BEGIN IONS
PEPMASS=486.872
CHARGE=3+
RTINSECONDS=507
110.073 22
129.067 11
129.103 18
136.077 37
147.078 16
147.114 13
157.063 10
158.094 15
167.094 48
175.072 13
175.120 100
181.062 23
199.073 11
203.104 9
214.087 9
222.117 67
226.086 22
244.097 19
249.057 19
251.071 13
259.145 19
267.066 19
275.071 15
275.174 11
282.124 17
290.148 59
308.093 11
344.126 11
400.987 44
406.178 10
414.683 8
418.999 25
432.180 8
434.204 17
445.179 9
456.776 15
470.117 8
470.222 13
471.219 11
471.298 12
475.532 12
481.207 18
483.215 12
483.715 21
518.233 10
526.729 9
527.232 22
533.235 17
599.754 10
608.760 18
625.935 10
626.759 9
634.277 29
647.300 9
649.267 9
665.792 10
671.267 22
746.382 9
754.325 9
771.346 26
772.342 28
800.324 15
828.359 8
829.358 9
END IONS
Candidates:
1) ENYSHH(cam)TQDDR - likely, 75%
2) ENYSH(cam)HTQDDR - long shot, 10%
Source protein: TATA-binding protein-associated factor 2N (TAF15, Q92804); Precursor neutral mass: 1457.594 Da
Ions assigned under the best match:
m/z 175.120: y1
m/z 290.148: y2
m/z 136.077: immonium Y
m/z 634.277: y5
m/z 226.086: b2-H2O
m/z 110.073: immonium H
m/z 244.097: b2
m/z 533.235: y4
m/z 158.094: y1-NH3
m/z 483.215: y7^2+
m/z 599.754: y9-NH3^2+
m/z 406.178: y6-NH3^2+
m/z 526.729: y8^2+
m/z 829.358: y6 isotope
m/z 414.683: y6^2+
m/z 828.359: y6

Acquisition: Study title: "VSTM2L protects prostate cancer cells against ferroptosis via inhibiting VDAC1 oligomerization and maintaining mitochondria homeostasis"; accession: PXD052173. Sampled organism(s): Homo sapiens. Sample details: strain: LNCaP; material: cells; health: prostate cancer; genotype: overexpression of Flag-VDAC1; treatment: anti-Flag pull-down of VDAC1; extract: anti-Flag immunoprecipitate, gel bands. The proteins underwent trypsin digestion. Fragment spectra were generated by HCD and measured on Q Exactive HF.